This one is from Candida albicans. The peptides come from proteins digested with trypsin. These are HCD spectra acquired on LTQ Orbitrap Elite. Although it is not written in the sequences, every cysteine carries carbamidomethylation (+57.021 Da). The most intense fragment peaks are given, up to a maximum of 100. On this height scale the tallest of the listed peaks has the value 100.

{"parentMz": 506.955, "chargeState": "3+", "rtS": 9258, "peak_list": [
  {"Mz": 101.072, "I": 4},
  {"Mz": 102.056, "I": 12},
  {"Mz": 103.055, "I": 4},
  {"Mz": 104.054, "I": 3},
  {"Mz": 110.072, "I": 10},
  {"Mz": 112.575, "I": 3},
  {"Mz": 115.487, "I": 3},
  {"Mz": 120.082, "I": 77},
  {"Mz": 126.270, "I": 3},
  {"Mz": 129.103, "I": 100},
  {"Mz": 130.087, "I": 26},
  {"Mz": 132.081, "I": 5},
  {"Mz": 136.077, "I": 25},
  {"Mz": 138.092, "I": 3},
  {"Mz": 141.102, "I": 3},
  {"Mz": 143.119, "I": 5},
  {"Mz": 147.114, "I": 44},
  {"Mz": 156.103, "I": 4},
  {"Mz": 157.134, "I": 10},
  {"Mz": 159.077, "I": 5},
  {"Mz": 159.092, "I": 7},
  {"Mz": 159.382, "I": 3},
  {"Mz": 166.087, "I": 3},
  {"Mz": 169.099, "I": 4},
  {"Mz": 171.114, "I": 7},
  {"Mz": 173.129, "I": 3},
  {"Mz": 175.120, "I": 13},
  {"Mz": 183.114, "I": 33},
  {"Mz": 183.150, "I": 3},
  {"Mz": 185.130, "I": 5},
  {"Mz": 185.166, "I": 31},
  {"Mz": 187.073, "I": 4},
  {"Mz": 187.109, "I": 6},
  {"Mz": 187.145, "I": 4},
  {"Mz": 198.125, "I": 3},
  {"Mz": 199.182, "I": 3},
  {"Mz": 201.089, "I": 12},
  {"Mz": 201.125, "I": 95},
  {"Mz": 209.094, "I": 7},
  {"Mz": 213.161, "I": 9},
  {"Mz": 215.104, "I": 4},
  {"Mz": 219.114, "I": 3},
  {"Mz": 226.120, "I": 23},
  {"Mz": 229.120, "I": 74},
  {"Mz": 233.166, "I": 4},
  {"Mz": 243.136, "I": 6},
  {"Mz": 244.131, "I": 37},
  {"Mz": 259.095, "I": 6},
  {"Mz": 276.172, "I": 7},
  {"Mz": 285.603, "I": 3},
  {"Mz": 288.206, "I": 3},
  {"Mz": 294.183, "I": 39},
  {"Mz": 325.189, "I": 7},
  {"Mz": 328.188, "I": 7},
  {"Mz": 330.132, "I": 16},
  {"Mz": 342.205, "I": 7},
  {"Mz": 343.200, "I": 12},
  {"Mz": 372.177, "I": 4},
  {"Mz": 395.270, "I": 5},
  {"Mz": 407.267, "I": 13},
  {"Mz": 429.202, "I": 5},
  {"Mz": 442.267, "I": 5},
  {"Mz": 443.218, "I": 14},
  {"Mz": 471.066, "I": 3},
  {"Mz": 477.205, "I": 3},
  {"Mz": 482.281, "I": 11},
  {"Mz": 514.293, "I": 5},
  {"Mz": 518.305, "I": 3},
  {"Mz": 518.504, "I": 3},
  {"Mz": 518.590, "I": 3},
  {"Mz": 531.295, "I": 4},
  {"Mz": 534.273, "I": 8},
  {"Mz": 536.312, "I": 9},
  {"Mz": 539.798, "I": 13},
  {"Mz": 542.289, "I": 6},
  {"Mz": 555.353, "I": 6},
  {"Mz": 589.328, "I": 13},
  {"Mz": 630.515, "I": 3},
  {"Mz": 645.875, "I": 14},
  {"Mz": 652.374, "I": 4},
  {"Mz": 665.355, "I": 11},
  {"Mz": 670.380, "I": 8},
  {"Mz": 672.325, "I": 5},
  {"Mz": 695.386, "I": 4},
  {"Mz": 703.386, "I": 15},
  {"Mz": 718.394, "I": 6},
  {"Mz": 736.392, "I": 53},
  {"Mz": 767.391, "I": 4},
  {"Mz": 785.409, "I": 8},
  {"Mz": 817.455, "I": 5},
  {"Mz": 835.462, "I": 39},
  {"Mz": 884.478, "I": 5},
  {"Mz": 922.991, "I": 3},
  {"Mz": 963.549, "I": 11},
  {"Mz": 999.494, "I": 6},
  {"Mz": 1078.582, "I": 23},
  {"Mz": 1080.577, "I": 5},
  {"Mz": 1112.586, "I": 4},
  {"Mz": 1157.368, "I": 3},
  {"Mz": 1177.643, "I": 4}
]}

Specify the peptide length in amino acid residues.
13 amino acid residues.

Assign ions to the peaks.
147.11: y1 +K; 294.18: y2 +F; 407.27: y3 +L; 536.31: y4 +E; 665.36: y5 +E; 736.39: y6 +A; 835.46: y7 +V; 963.55: y8 +K; 482.28: y8(2+); 1078.58: y9 +D; 539.80: y9(2+); 1177.64: y10 +V; 589.33: y10(2+); 645.88: y11(2+) +L; 703.39: y12(2+) +D; 229.12: b2 +LD; 342.21: b3 +L; 1112.59: b10; 129.10: y1-18; 130.09: y1-17; 276.17: y2-18; 518.31: y4-18; 817.46: y7-18; 201.13: a2; 143.12: int VA-28; 171.11: int VA; 185.17: int LV-28; 187.11: int VD-28; 201.09: int AE; 213.16: int LV; 215.10: int VD; 243.14: int EL; 244.13: int DK; 259.10: int EE; 328.19: int DLV; 330.13: int AEE; 343.20: int VDK; 372.18: int EEL; 429.20: int VAEE; 442.27: int VDKV; 443.22: int DLVD; 102.06: imm E; 120.08: imm F

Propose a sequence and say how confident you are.
LDLVDKVAEELFK, 99%

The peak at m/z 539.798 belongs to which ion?
That peak, m/z 539.798, is y9(2+): the last 9 residues (DKVAEELFK), charge 2+.

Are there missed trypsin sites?
The chain stayed uncut after K6, which makes 1.

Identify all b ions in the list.
b2, b3 and b10.